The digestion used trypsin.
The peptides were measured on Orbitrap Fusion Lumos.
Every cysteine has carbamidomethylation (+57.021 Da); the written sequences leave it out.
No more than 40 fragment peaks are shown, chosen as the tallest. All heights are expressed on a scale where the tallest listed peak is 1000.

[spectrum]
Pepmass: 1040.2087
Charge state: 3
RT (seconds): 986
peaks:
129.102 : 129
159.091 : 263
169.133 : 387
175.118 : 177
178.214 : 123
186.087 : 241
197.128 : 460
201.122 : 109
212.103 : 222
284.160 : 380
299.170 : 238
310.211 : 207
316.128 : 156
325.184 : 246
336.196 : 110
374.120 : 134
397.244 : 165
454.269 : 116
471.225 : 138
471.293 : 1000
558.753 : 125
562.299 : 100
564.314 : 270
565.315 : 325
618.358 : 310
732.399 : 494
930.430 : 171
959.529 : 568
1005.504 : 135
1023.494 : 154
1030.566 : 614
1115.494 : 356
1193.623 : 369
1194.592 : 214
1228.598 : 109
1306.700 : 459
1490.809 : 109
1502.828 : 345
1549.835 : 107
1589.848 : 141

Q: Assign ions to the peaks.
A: 471.29 -> y4+ | 618.36 -> y5+ +F | 732.40 -> y6+ +N | 959.53 -> y8+ +NI | 1030.57 -> y9+ +A | 1193.62 -> y10+ +Y | 1306.70 -> y11+ +L | 1502.83 -> y13+ +PV | 1589.85 -> y14+ +S | 316.13 -> b2+ +WE | 930.43 -> b7+ | 1115.49 -> b9+ +GQ | 1228.60 -> b10+ +L | 129.10 -> y1-H2O+ | 454.27 -> y4-NH3+ | 169.13 -> internal-PV-CO | 186.09 -> internal-GQ | 197.13 -> internal-PV | 201.12 -> internal-LS | 212.10 -> internal-PN | 284.16 -> internal-SPV | 299.17 -> internal-LGQ | 310.21 -> internal-PVL | 325.18 -> internal-PNL | 374.12 -> internal-DEE | 397.24 -> internal-ISPV | 159.09 -> imm(W)

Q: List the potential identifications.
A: WEKDEELGQLSTISPVLYANINFPNLK (secure)

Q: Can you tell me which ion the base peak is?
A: The ion at m/z 471.293 is y4+, corresponding to the last 4 residues (PNLK), charge 1+.

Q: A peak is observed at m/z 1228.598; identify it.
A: m/z 1228.598 is due to b10+, that is, the first 10 residues (WEKDEELGQL), charge 1+.